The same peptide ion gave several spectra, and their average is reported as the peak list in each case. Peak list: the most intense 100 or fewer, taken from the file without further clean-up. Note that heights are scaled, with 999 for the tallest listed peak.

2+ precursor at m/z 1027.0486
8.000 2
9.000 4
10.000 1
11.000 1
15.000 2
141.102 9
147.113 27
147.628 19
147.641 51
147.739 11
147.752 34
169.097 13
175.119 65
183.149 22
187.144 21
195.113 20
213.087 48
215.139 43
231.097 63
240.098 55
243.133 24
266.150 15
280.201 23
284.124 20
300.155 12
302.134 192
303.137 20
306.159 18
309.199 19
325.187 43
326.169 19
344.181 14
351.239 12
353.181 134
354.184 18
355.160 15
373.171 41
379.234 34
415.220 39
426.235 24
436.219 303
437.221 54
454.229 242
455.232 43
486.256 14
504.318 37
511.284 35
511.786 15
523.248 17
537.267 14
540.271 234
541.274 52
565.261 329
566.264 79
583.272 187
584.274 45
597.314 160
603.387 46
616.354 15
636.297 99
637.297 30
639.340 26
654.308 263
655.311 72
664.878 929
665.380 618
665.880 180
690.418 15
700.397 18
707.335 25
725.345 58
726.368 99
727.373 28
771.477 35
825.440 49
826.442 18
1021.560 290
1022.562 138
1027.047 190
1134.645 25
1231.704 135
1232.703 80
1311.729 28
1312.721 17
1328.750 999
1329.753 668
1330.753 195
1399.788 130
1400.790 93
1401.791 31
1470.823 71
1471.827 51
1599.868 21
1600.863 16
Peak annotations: 175.119 (y1+) | 306.159 (y2+) | 540.271 (y4+) | 639.340 (y5+) | 726.368 (y6+) | 825.440 (y7+) | 1021.560 (y9+) | 511.284 (y9++) | 1134.645 (y10+) | 1231.704 (y11+) | 616.354 (y11++) | 1328.750 (y12+) | 664.878 (y12++) | 1399.788 (y13+) | 700.397 (y13++) | 1470.823 (y14+) | 1599.868 (y15+) | 240.098 (b2+) | 353.181 (b3+) | 454.229 (b4+) | 583.272 (b5+) | 654.308 (b6+) | 725.345 (b7+) | 523.248 (y4-NH3+) | 1311.729 (y12-NH3+) | 436.219 (b4-H2O+) | 565.261 (b5-H2O+) | 636.297 (b6-H2O+) | 707.335 (b7-H2O+) | 325.187 (a3+) | 426.235 (a4+) | 1027.047 (parent++) | 141.102 (int. AP-CO) | 169.097 (int. AP) | 187.144 (int. LT-CO) | 195.113 (int. PP) | 213.087 (int. TE-H2O) | 215.139 (int. LT) | 231.097 (int. TE) | 266.150 (int. APP) | 284.124 (int. TEA-H2O) | 302.134 (int. TEA) | 326.169 (int. LTE-H2O) | 344.181 (int. LTE) | 373.171 (int. TEAA) | 379.234 (int. APPL) | 415.220 (int. LTEA) | 504.318 (int. PPLPV) | 603.387 (int. PPLPVV) | 303.137 (int. TEA 13C) | 354.184 (b3+ 13C) | 437.221 (b4-H2O+ 13C) | 455.232 (b4+ 13C) | 511.786 (y9++ 13C) | 541.274 (y4+ 13C) | 566.264 (b5-H2O+ 13C) | 584.274 (b5+ 13C) | 637.297 (b6-H2O+ 13C) | 655.311 (b6+ 13C) | 665.380 (y12++ 13C) | 665.880 (y12++ 13C2) | 727.373 (y6+ 13C) | 826.442 (y7+ 13C) | 1022.562 (y9+ 13C) | 1232.703 (y11+ 13C) | 1312.721 (y12-NH3+ 13C) | 1329.753 (y12+ 13C) | 1330.753 (y12+ 13C2) | 1400.790 (y13+ 13C) | 1401.791 (y13+ 13C2) | 1471.827 (y14+ 13C) | 1600.863 (y15+ 13C)
Top hit: Q[-17.0265]QLTEAAPPLPVVSVPHMR (prob. 0.99)
Modified residues: cyclisation to pyroglutamate on Q1
Calculated mass: 2052.0826 Da
Species: Escherichia coli
Residues whose order the peaks leave open: Q1-Q2, P11-V12, P16-H17

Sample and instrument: The sample was sourced from Escherichia coli. Note that fragmentation was by HCD.